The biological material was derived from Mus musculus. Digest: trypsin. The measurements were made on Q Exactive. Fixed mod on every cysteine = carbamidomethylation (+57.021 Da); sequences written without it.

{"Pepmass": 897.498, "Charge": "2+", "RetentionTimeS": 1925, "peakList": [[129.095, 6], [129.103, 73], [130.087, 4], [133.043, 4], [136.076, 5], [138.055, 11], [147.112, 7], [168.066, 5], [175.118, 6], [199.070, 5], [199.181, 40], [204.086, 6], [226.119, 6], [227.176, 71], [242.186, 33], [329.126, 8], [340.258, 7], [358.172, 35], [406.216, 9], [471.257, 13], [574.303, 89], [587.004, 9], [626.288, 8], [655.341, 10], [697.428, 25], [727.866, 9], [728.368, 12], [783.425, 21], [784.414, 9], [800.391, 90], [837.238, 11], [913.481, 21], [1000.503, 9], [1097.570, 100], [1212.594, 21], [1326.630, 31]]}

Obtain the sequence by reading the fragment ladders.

With m/z 897.498 and charge 2+, the precursor has a neutral mass of 1792.981 Da.

y series | from C-terminus | start H2O + H+ (19.018):
y1 147.112: +128.094 = K
y3 406.216: +259.104 = a gap consistent with C(+57.02) + V, or M + Q
y5 574.303: +168.087 = a gap consistent with A + P
y7 800.391: +226.088 = a gap consistent with E + P
y8 913.481: +113.090 = L/I
y9 1000.503: +87.022 = S
y10 1097.570: +97.067 = P
y11 1212.594: +115.024 = D
y12 1326.630: +114.036 = N
Taking the last y ion from MH+ leaves 467.36 = an unassigned stretch

b series, reading in from the N-terminus, initial value a proton (1.007):
b2 227.176: +226.169 = possibly L/I + L/I
b3 340.258: +113.082 = L/I
b(n) 697.428: +357.170 = an unassigned stretch

The complement of y 1326.630 lies 128.11 from b 340.258: K

That gives <226.169>LKNDPSL<226.088><168.087><259.104>K; these steps do not settle the rest. Mass does not tell L from I, so L stands for either.

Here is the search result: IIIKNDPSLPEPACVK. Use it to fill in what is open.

226.169 = II (calculated 226.168)
226.088 = PE (calculated 226.095)
168.087 = PA (calculated 168.090)
259.104 = C[+57.0215]V (calculated 259.099)
Peptide mass: 1792.976 Da (calculated).

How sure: firm
Ions assigned:
129.103 y1-18
130.087 y1-17
133.043 imm C(cam)
147.112 y1
199.181 a2
227.176 b2
242.186 internal IK
329.126 internal PAC
340.258 b3
358.172 internal KND
406.216 y3
471.257 internal IKND
574.303 y5
697.428 b6
727.866 y13^2
728.368 y13^2 isotope
784.414 y14^2
800.391 y7
913.481 y8
1000.503 y9
1097.570 y10
1212.594 y11
1326.630 y12